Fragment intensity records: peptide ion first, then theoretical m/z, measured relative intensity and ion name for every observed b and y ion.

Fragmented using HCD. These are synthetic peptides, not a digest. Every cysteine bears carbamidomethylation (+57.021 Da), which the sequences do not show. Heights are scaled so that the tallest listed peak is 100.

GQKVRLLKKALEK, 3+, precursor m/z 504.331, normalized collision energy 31
(147.113, 21) = y1
(186.087, 21) = b2
(276.155, 5) = y2
(398.264, 5) = b7++
(460.277, 11) = y4
(462.311, 11) = b8++
(526.359, 11) = b9++
(561.877, 5) = b10++
(588.372, 16) = y5
(599.406, 42) = y10++
(618.419, 16) = b11++
(663.453, 100) = y11++
(682.940, 47) = b12++
(716.466, 16) = y6
(795.520, 11) = b7

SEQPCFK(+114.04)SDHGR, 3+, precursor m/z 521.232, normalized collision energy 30
(175.119, 1) = y1
(217.082, 17) = b2
(232.140, 3) = y2
(345.140, 5) = b3
(369.199, 12) = y3
(407.202, 3) = y6++
(480.736, 4) = y7++
(484.226, 2) = y4
(560.751, 12) = y8++
(571.258, 9) = y5
(609.278, 100) = y9++
(673.307, 1) = y10++
(813.396, 4) = y6
(960.465, 6) = y7
(1120.495, 2) = y8

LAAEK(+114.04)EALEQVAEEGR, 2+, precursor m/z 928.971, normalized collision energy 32
(175.119, 11) = y1
(185.128, 28) = b2
(232.140, 25) = y2
(256.166, 19) = b3
(361.183, 28) = y3
(385.208, 11) = b4
(490.226, 17) = y4
(561.263, 57) = y5
(627.346, 16) = b5
(660.331, 30) = y6
(736.871, 7) = y12++
(756.389, 14) = b6
(788.390, 46) = y7
(827.426, 13) = b7
(836.910, 10) = y14++
(872.429, 17) = y15++
(917.432, 59) = y8
(1030.516, 74) = y9
(1101.553, 100) = y10
(1230.596, 94) = y11
(1472.734, 19) = y12
(1601.777, 8) = y13

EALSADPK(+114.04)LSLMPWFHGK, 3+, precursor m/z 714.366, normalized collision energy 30
(147.113, 2) = y1
(201.087, 37) = b2
(204.134, 7) = y2
(314.171, 7) = b3
(341.193, 26) = y3
(386.200, 27) = y6++
(401.203, 3) = b4
(451.721, 7) = y7++
(472.240, 1) = b5
(488.262, 15) = y4
(551.779, 1) = y9++
(587.267, 4) = b6
(674.341, 8) = y5
(729.390, 3) = y11++
(771.394, 100) = y6
(777.916, 89) = y12++
(827.419, 1) = b14++
(835.430, 10) = y13++
(870.948, 5) = y14++
(902.434, 21) = y7
(914.464, 15) = y15++
(971.006, 6) = y16++
(1006.525, 1) = y17++
(1015.518, 8) = y8
(1039.542, 3) = b9
(1102.550, 20) = y9
(1215.634, 10) = y10
(1239.658, 1) = b11

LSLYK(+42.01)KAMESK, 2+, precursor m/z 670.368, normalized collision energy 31
(147.113, 26) = y1
(201.123, 38) = b2
(234.145, 83) = y2
(314.207, 14) = b3
(363.187, 15) = y3
(432.236, 13) = y7++
(477.271, 6) = b4
(494.228, 21) = y4
(513.768, 54) = y8++
(565.265, 49) = y5
(570.310, 80) = y9++
(613.826, 100) = y10++
(647.376, 8) = b5
(693.360, 69) = y6
(775.471, 2) = b6
(846.508, 17) = b7
(863.466, 74) = y7
(977.549, 11) = b8
(1026.529, 80) = y8
(1106.591, 17) = b9
(1139.613, 32) = y9
(1193.623, 5) = b10
(1226.645, 16) = y10

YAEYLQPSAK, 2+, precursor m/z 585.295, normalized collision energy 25
(147.113, 3) = y1
(218.150, 2) = y2
(235.108, 86) = b2
(305.182, 2) = y3
(364.150, 44) = b3
(402.235, 74) = y4
(403.724, 2) = y7++
(468.245, 4) = y8++
(503.764, 2) = y9++
(527.214, 12) = b4
(530.293, 26) = y5
(640.298, 8) = b5
(643.377, 49) = y6
(768.356, 8) = b6
(806.441, 67) = y7
(935.483, 100) = y8
(1006.520, 32) = y9

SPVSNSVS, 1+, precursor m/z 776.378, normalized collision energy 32
(185.092, 61) = b2
(284.160, 100) = b3
(371.193, 61) = b4
(485.235, 30) = b5
(493.225, 21) = y5
(572.267, 53) = b6
(671.336, 20) = b7

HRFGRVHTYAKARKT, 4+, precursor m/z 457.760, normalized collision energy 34
(120.066, 9) = y1
(238.153, 4) = y4++
(248.160, 5) = y2
(294.167, 5) = b2
(297.500, 14) = b7+++
(302.200, 7) = y5++
(327.683, 13) = b5++
(331.183, 15) = b8+++
(337.719, 14) = y6++
(385.537, 8) = b9+++
(404.262, 9) = y3
(419.251, 7) = y7++
(445.746, 73) = b7++
(451.914, 7) = b11+++
(475.299, 100) = y4
(475.593, 7) = b12+++
(496.270, 40) = b8++
(527.627, 7) = b13+++
(538.304, 4) = y9++
(570.326, 17) = b14+++
(577.802, 47) = b9++
(603.394, 64) = y5
(613.320, 36) = b10++
(674.431, 62) = y6
(677.368, 10) = b11++
(837.494, 12) = y7
(1387.792, 5) = y12

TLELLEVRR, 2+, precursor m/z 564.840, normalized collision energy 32
(175.119, 100) = y1
(215.139, 87) = b2
(331.220, 6) = y2
(336.711, 8) = y5++
(344.182, 71) = b3
(393.253, 74) = y6++
(430.288, 30) = y3
(457.266, 26) = b4
(457.775, 41) = y7++
(514.317, 35) = y8++
(559.331, 28) = y4
(570.350, 9) = b5
(672.415, 35) = y5
(699.392, 5) = b6
(785.499, 25) = y6
(914.542, 41) = y7
(954.562, 44) = b8

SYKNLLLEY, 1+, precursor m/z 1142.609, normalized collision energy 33
(182.081, 2) = y1
(251.103, 10) = b2
(311.124, 3) = y2
(379.198, 20) = b3
(493.241, 72) = b4
(606.325, 100) = b5
(719.409, 78) = b6
(832.493, 39) = b7
(892.514, 9) = y7
(961.535, 24) = b8